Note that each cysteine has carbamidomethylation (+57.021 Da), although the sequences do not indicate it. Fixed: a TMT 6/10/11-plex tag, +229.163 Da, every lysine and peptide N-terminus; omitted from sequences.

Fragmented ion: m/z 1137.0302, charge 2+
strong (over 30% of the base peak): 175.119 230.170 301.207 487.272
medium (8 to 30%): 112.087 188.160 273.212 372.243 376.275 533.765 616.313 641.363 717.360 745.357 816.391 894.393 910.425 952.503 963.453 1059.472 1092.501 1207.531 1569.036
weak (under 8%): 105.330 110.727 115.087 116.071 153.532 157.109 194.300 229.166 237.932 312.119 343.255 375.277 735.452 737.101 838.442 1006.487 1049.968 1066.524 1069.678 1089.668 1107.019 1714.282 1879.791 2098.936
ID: AADEEAFEDNSEEYIRR (prob. 0.99)
PTMs: only the fixed ones | Monoisotopic mass: 2272.0447 Da | Precursor mass error: +0.5 ppm | Bonds covered: 10 of 16 | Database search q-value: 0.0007 | Protein: Exportin-2 (Cse1l, Q9ERK4) | Location: 356-372 | Precursor neutral mass: 2272.046 Da | Residues the ladder does not order: N10-R16
Annotated peaks: 112.087 (immonium R-NH3), 157.109 (y1-H2O), 175.119 (y1), 230.170 (whole tag), 273.212 (a1), 301.207 (b1), 372.243 (b2), 487.272 (b3), 533.765 (y8^2+), 616.313 (b4), 717.360 (a5), 745.357 (b5), 816.391 (b6), 963.453 (b7), 1049.968 (b16^2+), 1066.524 (y8), 1092.501 (b8), 1207.531 (b9), 2098.936 (b16)

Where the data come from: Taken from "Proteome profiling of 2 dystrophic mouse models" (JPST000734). Sample origin: Mus musculus. Sample conditions: strain: C57BL/6 background; material: tibialis anterior muscle; health: mixed: healthy and Duchenne muscular dystrophy models; time: 16 weeks of age; multiplexed genotypes: wild type, mdx, mdx52 (3 mice each); fraction: IEF fraction 16. Proteolysis was carried out with trypsin. Mass spectrometer Q Exactive, fragmentation HCD.